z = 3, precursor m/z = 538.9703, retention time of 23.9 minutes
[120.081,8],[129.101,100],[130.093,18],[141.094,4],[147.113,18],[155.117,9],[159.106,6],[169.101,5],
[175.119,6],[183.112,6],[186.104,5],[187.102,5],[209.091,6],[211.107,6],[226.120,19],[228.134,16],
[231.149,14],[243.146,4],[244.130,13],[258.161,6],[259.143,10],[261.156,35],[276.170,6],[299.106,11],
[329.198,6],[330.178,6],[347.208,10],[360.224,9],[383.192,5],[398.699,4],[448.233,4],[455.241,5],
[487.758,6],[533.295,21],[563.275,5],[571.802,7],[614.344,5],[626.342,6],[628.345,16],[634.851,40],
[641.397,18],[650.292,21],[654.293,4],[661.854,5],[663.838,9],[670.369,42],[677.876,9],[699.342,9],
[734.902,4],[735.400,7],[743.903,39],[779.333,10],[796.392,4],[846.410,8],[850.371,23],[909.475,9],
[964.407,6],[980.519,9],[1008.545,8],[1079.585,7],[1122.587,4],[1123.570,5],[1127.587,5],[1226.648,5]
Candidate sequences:
* KFAPTTGRDPALVNK, confident, 99%
PTMs: none | Calculated monoisotopic mass: 1613.8889 Da | Precursor error: +0.1 ppm | Matched intensity: 59% | Bond coverage: 8 of 14 | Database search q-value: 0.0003 | Observed mass: 1613.889 Da | Order not shown by the fragments: P4-D9, P10-A11
Peak assignments: y1+ (147.113); y2+ (261.156); y3+ (360.224); y6+ (641.397); y12++ (634.851); y13++ (670.369); y14++ (743.903); b2+ (276.170); b3+ (347.208); b9++ (487.758); b11++ (571.802); b12++ (628.345); b13++ (677.876); b14++ (734.902); y1-H2O+ (129.101); y2-H2O+ (243.146); y2-NH3+ (244.130); y12-NH3++ (626.342); y13-NH3++ (661.854); b2-H2O+ (258.161); b2-NH3+ (259.143); b3-H2O+ (329.198); b3-NH3+ (330.178); precursor-NH3+++ (533.295); imm F (120.081); b14++ M+1 (735.400)
Likely interfering peptide: LNAESDC(cam)LR (2+, m/z 539.25): y1+ (175.119); b2+ (228.134); y3+ (448.233); y5+ (650.292); y6+ (779.333); y7+ (850.371)

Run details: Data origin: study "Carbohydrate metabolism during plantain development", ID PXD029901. The sample was taken from Musa AAB Group. Fruit pulp proteomes of two plantain banana cultivars were followed from bunch emergence to maturity to study starch and sugar synthesis and breakdown. Five plants per cultivar were sampled repeatedly, one fruit per plant, at successive weeks after bunch emergence (6 to 12 weeks analysed by proteomics), combined with metabolite quantification and flux modelling. Lyophilized fruit pulp; phenol extraction with ammonium acetate precipitation; 20 µg protein trypsin digested, C18 spin column cleanup; Ultimate 3000 UPLC with Q Exactive Orbitrap; label-free quantification in Progenesis with Mascot search. Conditions of this sample: material: fruit pulp; extract: phenol extraction, ammonium acetate precipitation, tryptic digest. The sample was digested using trypsin. Instrument used: Q Exactive.